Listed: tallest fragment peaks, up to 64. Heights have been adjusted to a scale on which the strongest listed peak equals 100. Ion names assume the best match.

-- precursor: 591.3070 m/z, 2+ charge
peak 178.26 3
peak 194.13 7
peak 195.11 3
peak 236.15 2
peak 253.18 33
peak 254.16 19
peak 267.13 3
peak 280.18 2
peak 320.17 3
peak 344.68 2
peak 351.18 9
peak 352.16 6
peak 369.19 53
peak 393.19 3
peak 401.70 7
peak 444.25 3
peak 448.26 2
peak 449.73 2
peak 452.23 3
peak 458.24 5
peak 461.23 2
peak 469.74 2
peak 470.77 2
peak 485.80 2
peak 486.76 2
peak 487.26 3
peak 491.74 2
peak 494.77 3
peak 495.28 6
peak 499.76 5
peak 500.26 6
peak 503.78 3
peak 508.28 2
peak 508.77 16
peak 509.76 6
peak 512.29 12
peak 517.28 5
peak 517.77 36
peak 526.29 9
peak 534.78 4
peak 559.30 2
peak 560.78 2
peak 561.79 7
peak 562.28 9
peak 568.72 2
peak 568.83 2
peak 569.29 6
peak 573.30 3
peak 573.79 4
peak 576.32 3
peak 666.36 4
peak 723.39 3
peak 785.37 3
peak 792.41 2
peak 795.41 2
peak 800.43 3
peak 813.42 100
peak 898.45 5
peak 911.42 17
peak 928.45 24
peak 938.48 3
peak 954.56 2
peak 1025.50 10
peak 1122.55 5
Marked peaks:
267.13 y2 +TF
813.42 y6
928.45 y7 +D
1025.50 y8 +P
254.16 b2 +RP
369.19 b3 +D
344.68 b5^2 +YR
401.70 b6^2 +N
458.24 b7^2 +I
508.77 b8^2 +T
795.41 y6-H2O
911.42 y7-NH3
236.15 b2-H2O
351.18 b3-H2O
352.16 b3-NH3
785.37 b6-NH3
393.19 b6-NH3^2
898.45 b7-NH3
449.73 b7-NH3^2
499.76 b8-H2O^2
500.26 b8-NH3^2
320.17 int YR
Candidates:
1. RPDYRNITF (99%)
Mods: none
Elemental formula: C53H80N16O15
Calculated mass: 1180.5989 Da
Precursor error: +0.5 ppm
Source protein: Methionine synthase (MTR, Q99707)
Residues: 161-169
Measured neutral mass: 1180.599 Da
Order not fixed by the main ion series: Y4-R5

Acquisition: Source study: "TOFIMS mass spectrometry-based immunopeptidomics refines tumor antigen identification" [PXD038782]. Species sampled: Homo sapiens. Conditions of this sample: extract: HLA ligand immunoaffinity purification; method: Orbitrap Fusion Lumos DDA. These are peptides measured without any protease digest. Dissociation method: CID.